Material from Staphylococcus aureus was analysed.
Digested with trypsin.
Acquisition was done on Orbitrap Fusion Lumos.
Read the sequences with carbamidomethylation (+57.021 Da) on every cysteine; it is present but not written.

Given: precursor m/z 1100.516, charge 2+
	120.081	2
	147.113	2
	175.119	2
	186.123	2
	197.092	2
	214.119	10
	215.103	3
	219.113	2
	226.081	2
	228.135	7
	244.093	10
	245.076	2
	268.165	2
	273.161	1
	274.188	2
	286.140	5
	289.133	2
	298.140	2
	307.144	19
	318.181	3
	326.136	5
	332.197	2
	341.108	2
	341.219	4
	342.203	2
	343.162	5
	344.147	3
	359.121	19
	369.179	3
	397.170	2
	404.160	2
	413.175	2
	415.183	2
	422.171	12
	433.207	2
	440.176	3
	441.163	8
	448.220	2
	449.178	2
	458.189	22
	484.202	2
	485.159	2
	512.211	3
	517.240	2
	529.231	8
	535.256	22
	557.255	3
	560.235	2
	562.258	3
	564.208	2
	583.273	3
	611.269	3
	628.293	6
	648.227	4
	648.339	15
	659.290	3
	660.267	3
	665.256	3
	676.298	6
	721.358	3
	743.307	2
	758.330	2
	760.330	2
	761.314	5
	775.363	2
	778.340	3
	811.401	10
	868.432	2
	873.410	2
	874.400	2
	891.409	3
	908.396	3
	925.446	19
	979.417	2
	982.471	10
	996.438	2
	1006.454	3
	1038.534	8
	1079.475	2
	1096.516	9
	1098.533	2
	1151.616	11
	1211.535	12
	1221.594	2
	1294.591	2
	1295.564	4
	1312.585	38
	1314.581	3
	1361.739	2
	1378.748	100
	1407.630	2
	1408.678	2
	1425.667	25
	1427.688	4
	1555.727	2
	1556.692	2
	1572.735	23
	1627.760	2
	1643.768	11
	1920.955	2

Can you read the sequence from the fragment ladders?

For precursor m/z 1100.516 and charge 2+: neutral mass 2199.017 Da.

y ions in order from the C-terminus, measured from water plus a proton (19.018):
y1 147.113: +128.095 = K
y2 307.144: +160.031 = C(+57.02)
y3 422.171: +115.027 = D
y4 535.256: +113.085 = L/I
y5 648.339: +113.083 = L/I
y6 811.401: +163.062 = Y
y7 925.446: +114.045 = N
y8 982.471: +57.025 = G
y9 1096.516: +114.045 = N
y10 1211.535: +115.019 = D
y11 1312.585: +101.050 = T
y12 1425.667: +113.082 = L/I
y13 1572.735: +147.068 = F
y14 1643.768: +71.033 = A
From: last y ion; to: whole peptide (MH+); difference: 556.26 = an unresolved gap

b ions, from the N-terminus, starting at a proton (1.007):
b2 214.119: +213.112 = tentatively G + R, or N + V, order unknown
b3 343.162: +129.043 = E
b4 458.189: +115.027 = D
b5 557.255: +99.066 = V
b6 628.293: +71.038 = A
b7 775.363: +147.070 = F

That gives [213.112]EDVAFLTDNGNYLLDCK; these steps do not settle the rest. Leu and Ile weigh the same, so both are written L.

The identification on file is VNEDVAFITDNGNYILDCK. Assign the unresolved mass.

Gap 213.112 -> VN (213.111)
Peptide mass: 2199.015 Da (calculated).

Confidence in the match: 99%
Assigned peaks: 147.113 (y1), 307.144 (y2), 422.171 (y3), 535.256 (y4), 648.339 (y5), 811.401 (y6), 925.446 (y7), 982.471 (y8), 1096.516 (y9), 1211.535 (y10), 1312.585 (y11), 1425.667 (y12), 1572.735 (y13), 1643.768 (y14), 214.119 (b2), 343.162 (b3), 458.189 (b4), 557.255 (b5), 628.293 (b6), 775.363 (b7), 289.133 (y2-H2O), 404.160 (y3-H2O), 517.240 (y4-H2O), 1079.475 (y9-NH3), 1295.564 (y11-NH3), 197.092 (b2-NH3), 326.136 (b3-NH3), 440.176 (b4-H2O), 441.163 (b4-NH3), 611.269 (b6-NH3), 758.330 (b7-NH3), 186.123 (a2), 215.103 (int(DV)), 219.113 (int(AF)), 226.081 (int(NE-H2O)), 244.093 (int(NE)), 245.076 (int(ED)), 286.140 (int(DVA)), 318.181 (int(VAF)), 332.197 (int(AFI)), 341.108 (int(NED-H2O)), 342.203 (int(ILD)), 344.147 (int(EDV)), 359.121 (int(NED)), 415.183 (int(EDVA)), 433.207 (int(DVAF)), 448.220 (int(GNYI)), 449.178 (int(NGNY)), 120.081 (immonium F)